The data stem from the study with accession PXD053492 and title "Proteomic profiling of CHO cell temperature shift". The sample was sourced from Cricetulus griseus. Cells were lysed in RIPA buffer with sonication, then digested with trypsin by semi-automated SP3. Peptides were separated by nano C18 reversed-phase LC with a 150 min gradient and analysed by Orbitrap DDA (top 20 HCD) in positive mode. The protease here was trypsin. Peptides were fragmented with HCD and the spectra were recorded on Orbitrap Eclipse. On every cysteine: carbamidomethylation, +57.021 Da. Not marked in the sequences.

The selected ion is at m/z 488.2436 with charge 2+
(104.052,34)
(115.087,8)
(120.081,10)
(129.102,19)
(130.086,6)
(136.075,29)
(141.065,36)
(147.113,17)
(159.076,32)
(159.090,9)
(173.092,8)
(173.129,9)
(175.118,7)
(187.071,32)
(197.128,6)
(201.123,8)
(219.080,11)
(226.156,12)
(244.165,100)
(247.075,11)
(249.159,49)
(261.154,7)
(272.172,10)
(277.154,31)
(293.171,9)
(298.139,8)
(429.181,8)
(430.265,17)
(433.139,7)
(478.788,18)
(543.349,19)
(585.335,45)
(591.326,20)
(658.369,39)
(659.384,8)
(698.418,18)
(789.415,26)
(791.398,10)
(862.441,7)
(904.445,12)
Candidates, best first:
#1 ADMDISVPK - 0.99
Formula: C41H70N10O15S | Calculated mass: 974.4743 Da | Precursor mass error: -1.7 ppm | Bonds covered: 7 of 8 | Order not fixed by the main ion series: S6-V7
Identified fragments:
147.113 → y1
244.165 → y2
430.265 → y4
543.349 → y5
658.369 → y6
789.415 → y7
904.445 → y8
187.071 → b2
433.139 → b4
129.102 → y1-H2O
130.086 → y1-NH3
226.156 → y2-H2O
159.076 → a2
173.129 → IS-CO internal
197.128 → VP internal
201.123 → IS internal
219.080 → DM-CO internal
247.075 → DM internal
104.052 → immonium M